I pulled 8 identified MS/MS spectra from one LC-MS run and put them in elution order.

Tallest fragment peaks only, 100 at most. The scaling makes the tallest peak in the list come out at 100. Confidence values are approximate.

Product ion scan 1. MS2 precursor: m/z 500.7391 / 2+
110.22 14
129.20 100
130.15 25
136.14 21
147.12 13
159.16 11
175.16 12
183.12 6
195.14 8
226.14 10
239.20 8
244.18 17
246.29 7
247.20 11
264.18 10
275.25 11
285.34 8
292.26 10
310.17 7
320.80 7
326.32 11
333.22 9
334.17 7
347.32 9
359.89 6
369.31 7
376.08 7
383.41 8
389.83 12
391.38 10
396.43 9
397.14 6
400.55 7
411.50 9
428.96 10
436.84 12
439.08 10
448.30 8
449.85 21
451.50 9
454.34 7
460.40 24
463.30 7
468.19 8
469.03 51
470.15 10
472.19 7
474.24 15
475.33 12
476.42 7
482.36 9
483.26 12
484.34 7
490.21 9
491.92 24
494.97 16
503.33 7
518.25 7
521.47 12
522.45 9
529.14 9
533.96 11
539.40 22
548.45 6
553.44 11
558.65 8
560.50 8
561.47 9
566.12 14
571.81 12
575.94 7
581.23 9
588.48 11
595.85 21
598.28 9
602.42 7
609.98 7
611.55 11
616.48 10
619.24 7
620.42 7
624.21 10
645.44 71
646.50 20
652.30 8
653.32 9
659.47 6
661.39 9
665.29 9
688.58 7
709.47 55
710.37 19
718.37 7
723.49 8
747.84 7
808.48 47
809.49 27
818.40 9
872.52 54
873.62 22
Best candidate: KYGLNM[+15.9949]CR
P(correct): 0.90
Other contenders: none found
Protein: Small ribosomal subunit protein uS14 (RPS29, P62273)
Explained peaks:
- imm(Y), 136.14
- y_1, 175.16
- a_2, 264.18
- b_2-NH3, 275.25
- b_2, 292.26
- precursor-H2O 2+, 491.92
- y_4, 539.40
- a_5, 548.45
- y_5, 652.30
- y_6, 709.47
- y_6 M+1, 710.37
- b_6, 723.49
- b_7-H2O, 808.48
- y_7, 872.52
- y_7 M+1, 873.62

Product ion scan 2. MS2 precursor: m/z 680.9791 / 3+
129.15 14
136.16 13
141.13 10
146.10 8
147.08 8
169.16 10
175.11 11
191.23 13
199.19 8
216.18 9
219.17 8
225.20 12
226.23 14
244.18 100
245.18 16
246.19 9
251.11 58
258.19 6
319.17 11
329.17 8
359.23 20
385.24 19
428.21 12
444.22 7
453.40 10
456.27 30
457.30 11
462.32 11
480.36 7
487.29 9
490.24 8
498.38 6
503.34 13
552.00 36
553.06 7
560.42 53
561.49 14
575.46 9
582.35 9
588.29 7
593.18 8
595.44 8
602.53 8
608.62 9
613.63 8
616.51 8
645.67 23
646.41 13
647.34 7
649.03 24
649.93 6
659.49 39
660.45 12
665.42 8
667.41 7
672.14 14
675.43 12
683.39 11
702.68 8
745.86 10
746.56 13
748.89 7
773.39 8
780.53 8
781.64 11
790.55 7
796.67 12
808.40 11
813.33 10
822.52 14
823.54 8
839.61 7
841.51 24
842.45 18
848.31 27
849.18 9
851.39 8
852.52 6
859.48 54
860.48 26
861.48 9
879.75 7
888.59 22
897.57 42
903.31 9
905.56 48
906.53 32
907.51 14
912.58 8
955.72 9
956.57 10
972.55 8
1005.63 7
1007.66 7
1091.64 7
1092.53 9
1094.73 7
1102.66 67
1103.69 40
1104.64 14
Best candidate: MSQCTSSTIPSSSQEKDPK
P(correct): 0.90
Other contenders: none found
Protein: Nuclear receptor coactivator 3 (NCOA3, Q9Y6Q9)
Explained peaks:
- y_1-H2O, 129.15
- b_2, 219.17
- y_2, 244.18
- a_3, 319.17
- b_3-H2O, 329.17
- y_3, 359.23
- y_4, 487.29
- y_9 2+, 503.34
- y_10 2+, 552.00
- y_11 2+ or y_17 3+, 608.62
- y_5, 616.51
- y_13 2+, 702.68
- y_14 2+, 745.86
- y_15 2+, 796.67
- b_8-H2O, 808.40
- y_16 2+, 848.31
- y_18 2+, 955.72
- y_9, 1005.63
- y_10, 1102.66
- y_10 M+1, 1103.69

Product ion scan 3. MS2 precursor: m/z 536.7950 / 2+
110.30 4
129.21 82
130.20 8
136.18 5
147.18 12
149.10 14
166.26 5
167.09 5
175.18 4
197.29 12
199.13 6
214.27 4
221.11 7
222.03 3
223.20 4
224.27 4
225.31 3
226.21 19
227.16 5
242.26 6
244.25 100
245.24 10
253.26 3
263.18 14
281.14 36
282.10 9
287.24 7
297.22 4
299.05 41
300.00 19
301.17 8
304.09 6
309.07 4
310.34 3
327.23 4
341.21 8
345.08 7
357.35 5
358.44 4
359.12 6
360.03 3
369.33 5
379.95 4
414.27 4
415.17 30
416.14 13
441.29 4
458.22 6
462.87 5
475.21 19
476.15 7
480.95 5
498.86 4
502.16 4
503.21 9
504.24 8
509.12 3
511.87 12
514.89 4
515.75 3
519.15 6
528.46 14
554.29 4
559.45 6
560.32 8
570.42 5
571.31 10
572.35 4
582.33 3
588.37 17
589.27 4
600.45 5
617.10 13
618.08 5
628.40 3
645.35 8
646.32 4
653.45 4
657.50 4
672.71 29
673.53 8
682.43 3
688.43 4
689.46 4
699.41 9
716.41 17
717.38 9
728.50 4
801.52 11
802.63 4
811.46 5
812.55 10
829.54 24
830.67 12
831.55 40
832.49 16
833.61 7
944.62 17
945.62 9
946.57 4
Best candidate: KICANDAIPK
P(correct): 0.90
Other contenders: none found
Protein: Translation machinery-associated protein 16 (TMA16, Q96EY4)
Explained peaks:
- y_1-H2O, 129.21
- y_1, 147.18
- a_2, 214.27
- y_2-H2O, 226.21
- b_2, 242.26
- y_2, 244.25
- b_3-H2O, 327.23
- y_3, 357.35
- b_8 2+, 415.17
- b_6-NH3, 628.40
- b_6, 645.35
- b_6 M+1, 646.32
- y_6, 657.50
- a_7, 688.43
- b_7-NH3, 699.41
- b_7, 716.41
- b_7 M+1, 717.38
- y_7, 728.50
- a_8, 801.52
- b_8-H2O, 811.46
- b_8-NH3, 812.55
- b_8, 829.54
- b_8 M+1, 830.67
- y_8, 831.55
- y_8 M+1, 832.49
- y_9, 944.62
- y_9 M+1, 945.62

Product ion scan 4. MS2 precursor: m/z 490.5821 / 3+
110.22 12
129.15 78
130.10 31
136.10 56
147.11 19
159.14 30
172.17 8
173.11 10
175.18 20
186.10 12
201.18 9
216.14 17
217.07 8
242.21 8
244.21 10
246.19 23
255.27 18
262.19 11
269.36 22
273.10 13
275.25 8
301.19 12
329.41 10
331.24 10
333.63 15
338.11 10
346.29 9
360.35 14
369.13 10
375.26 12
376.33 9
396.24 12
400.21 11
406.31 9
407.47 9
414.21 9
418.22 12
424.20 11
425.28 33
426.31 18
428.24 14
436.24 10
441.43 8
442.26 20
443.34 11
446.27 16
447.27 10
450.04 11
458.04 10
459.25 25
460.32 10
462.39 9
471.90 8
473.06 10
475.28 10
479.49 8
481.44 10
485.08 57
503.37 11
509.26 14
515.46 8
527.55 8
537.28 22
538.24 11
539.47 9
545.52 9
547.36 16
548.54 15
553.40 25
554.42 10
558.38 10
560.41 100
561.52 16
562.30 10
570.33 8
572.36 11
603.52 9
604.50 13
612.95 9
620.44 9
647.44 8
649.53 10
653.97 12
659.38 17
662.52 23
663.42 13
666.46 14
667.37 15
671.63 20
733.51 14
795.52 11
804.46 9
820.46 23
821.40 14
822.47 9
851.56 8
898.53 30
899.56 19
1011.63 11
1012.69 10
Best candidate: KDSQICELKYDK
P(correct): 0.90
Other contenders: none found
Protein: Mesencephalic astrocyte-derived neurotrophic factor (MANF, P55145)
Explained peaks:
- y_1-H2O, 129.15
- imm(Y), 136.10
- y_1, 147.11
- b_2, 244.21
- y_2, 262.19
- b_3, 331.24
- y_3, 425.28
- b_4 or b_8 2+, 459.25
- y_4, 553.40
- y_4 M+1, 554.42
- y_9 2+, 570.33
- b_5, 572.36
- b_11 2+ or y_11-H2O 2+, 662.52
- y_5, 666.46
- y_11 2+, 671.63
- y_6, 795.52
- b_7, 804.46
- y_7, 898.53
- y_7 M+1, 899.56
- y_8, 1011.63

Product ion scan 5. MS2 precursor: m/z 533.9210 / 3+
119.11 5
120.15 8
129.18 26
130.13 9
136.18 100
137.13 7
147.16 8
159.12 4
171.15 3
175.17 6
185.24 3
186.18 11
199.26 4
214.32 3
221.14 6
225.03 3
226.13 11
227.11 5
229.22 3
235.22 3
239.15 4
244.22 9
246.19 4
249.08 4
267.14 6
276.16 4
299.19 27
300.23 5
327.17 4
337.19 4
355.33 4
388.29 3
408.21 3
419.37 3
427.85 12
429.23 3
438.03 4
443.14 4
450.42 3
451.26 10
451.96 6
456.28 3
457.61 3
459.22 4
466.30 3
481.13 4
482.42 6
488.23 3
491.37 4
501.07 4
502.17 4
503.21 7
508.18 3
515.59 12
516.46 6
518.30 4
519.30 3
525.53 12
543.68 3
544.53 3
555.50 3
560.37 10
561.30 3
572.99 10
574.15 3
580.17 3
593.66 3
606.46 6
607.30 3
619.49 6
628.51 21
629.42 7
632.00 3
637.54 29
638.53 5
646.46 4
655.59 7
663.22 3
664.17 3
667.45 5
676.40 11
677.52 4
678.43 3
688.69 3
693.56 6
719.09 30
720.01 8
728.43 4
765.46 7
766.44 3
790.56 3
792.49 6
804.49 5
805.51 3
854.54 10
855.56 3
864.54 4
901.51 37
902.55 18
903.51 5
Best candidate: YYEDKPQGGACAGLK
P(correct): 0.90
Other contenders: none found
Protein: Cytochrome c oxidase assembly factor 5 (COA5, Q86WW8)
Explained peaks:
- y_1-H2O, 129.18
- imm(Y), 136.18
- y_1, 147.16
- a_2 or y_3-H2O, 299.19
- b_2, 327.17
- y_4, 388.29
- y_10 2+, 451.26
- b_3, 456.28
- y_11 2+, 515.59
- y_12 2+, 572.99
- y_7, 619.49
- y_13-H2O 2+, 628.51
- y_13 2+, 637.54
- y_8, 676.40
- y_8 M+1, 677.52
- y_14 2+, 719.09
- y_9, 804.49
- y_9 M+1, 805.51
- y_10, 901.51
- y_10 M+1, 902.55

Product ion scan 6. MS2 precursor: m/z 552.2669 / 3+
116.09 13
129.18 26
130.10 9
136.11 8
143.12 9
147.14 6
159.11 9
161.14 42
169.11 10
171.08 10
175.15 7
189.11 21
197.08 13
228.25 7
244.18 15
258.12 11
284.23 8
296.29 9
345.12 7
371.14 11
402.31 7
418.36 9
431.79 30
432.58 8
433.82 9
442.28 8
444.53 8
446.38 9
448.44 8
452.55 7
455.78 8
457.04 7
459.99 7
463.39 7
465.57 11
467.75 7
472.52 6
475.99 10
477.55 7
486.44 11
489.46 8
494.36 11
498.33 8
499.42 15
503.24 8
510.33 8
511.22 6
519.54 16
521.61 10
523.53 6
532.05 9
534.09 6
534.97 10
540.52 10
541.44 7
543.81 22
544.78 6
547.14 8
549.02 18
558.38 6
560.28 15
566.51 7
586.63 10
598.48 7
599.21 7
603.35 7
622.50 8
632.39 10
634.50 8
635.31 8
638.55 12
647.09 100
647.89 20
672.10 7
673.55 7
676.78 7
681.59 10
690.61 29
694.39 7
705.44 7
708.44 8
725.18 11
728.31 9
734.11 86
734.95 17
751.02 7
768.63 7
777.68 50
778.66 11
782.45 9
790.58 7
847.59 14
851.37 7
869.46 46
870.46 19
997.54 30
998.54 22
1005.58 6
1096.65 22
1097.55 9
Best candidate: TSSSPVVKSFNRNEC
P(correct): 0.90
Other contenders: none found
Explained peaks:
- a_2, 161.14
- b_2-H2O, 171.08
- b_2, 189.11
- b_3-H2O, 258.12
- b_4-H2O, 345.12
- y_11 3+, 431.79
- b_5-H2O, 442.28
- y_8 2+, 499.42
- y_4-H2O, 503.24
- y_9 2+, 549.02
- y_10 2+, 598.48
- y_11 2+, 647.09
- y_12 2+, 690.61
- y_13 2+, 734.11
- y_14 2+, 777.68
- y_6, 782.45
- y_7, 869.46
- y_7 M+1, 870.46
- y_8, 997.54
- y_8 M+1, 998.54
- y_9, 1096.65
- y_9 M+1, 1097.55

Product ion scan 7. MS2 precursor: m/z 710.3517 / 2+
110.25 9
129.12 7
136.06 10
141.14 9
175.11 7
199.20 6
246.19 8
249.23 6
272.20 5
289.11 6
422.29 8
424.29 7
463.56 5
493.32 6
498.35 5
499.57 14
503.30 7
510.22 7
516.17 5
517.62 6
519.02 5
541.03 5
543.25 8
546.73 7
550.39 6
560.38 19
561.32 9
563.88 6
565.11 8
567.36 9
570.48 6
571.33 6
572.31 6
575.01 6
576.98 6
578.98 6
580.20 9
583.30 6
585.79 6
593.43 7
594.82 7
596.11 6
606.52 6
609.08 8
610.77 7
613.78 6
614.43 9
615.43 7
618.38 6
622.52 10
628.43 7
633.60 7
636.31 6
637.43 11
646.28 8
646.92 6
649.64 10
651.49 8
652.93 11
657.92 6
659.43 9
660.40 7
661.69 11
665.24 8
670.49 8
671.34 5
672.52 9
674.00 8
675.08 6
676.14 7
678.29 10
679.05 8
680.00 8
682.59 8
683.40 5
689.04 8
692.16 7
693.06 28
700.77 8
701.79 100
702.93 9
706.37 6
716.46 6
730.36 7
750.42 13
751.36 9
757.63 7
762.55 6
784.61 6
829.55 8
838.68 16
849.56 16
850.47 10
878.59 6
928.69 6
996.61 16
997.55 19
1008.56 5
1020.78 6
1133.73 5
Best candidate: KGTHFVQLCCQR
P(correct): 0.90
Other contenders: none found
Protein: Methylcrotonoyl-CoA carboxylase beta chain, mitochondrial (MCCC2, Q9HCC0)
Explained peaks:
- imm(H), 110.25
- y_1, 175.11
- b_4, 424.29
- y_9 2+, 567.36
- b_5, 571.33
- y_10-H2O 2+, 609.08
- y_5, 622.52
- b_6, 670.49
- precursor-H2O 2+, 701.79
- y_6, 750.42
- y_7, 849.56
- y_7 M+1, 850.47
- y_8, 996.61
- b_9-NH3, 997.55
- y_9, 1133.73

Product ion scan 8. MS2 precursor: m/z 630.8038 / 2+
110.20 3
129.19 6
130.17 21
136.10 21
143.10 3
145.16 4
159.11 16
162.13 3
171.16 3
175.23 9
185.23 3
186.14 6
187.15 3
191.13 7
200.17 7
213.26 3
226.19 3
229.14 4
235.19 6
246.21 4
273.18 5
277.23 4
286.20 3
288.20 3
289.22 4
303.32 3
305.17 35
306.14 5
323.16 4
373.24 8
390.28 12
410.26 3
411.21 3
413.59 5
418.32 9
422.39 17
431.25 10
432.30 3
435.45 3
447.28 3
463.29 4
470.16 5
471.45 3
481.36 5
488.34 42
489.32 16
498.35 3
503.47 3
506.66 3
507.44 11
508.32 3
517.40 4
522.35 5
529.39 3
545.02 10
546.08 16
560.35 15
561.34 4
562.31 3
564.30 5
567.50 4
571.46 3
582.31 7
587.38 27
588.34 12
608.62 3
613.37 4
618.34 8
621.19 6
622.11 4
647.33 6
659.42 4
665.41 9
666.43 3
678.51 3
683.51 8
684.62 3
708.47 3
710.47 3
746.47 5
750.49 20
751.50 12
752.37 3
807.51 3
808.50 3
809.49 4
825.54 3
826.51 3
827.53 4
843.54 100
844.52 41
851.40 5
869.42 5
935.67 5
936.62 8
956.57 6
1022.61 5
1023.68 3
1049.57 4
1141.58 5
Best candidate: SCNIPQTVENR
P(correct): 0.90
Other contenders: none found
Protein: Lysine-rich coiled-coil protein 1 (KRCC1, Q9NPI7)
Explained peaks:
- y_1, 175.23
- b_2, 191.13
- a_3, 277.23
- b_3-NH3, 288.20
- y_2, 289.22
- b_3, 305.17
- a_4, 390.28
- y_3 or b_4, 418.32
- y_7 2+, 422.39
- b_5-NH3, 498.35
- y_4, 517.40
- y_10 2+, 587.38
- y_5, 618.34
- y_6, 746.47
- y_7, 843.54
- y_7 M+1, 844.52
- y_8, 956.57

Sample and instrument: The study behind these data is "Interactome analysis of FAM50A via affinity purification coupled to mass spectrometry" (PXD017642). Organism: Homo sapiens. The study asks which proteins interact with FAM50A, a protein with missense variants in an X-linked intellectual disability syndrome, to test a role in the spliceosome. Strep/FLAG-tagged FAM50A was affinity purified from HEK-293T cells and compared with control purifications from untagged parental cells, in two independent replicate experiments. Recorded for this sample: strain: HEK-293T/17; material: cells, whole-cell extract; extract: streptavidin affinity purification, on-bead tryptic digest. Proteolysis: trypsin. Spectra were recorded on Orbitrap Fusion using HCD fragmentation. Fragment m/z values are accurate only to about 0.5.